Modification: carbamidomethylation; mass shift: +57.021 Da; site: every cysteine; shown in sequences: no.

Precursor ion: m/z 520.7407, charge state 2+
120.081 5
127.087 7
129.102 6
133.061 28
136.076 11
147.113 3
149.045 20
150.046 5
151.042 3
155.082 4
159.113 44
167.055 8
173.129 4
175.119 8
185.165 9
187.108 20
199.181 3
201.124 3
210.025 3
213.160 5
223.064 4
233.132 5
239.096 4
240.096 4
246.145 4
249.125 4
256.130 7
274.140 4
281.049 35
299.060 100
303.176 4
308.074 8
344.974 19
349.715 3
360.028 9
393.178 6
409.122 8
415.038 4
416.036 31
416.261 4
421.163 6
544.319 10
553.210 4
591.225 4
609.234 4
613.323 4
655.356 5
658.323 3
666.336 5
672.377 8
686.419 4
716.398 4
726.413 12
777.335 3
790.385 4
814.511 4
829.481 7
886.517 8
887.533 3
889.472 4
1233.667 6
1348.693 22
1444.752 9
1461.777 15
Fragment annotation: 133.061 y1; 246.145 y2; 393.178 y3; 553.210 y4; 187.108 b2; 274.140 b3; 256.130 b3-H2O; 777.335 b7-H2O; 159.113 a2
Best match: SVSLTCM(ox)IN
Conf.: very high, 99%
Modifications: oxidation on M7; Chemical formula: C41H73N11O16S2; Mass error: -0.9 ppm; Bond coverage: 6 of 8

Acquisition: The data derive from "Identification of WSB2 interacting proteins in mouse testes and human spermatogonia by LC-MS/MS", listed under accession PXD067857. Organisms in this study: Homo sapiens and Mus musculus. Sample conditions: material: spermatogonia cell line lysate; treatment: anti-WSB2 pull-down. Digestion enzyme: trypsin. Measurements were performed with Orbitrap Fusion Lumos as the instrument. Fragments with a clear isotope pattern were recalculated as singly charged ions.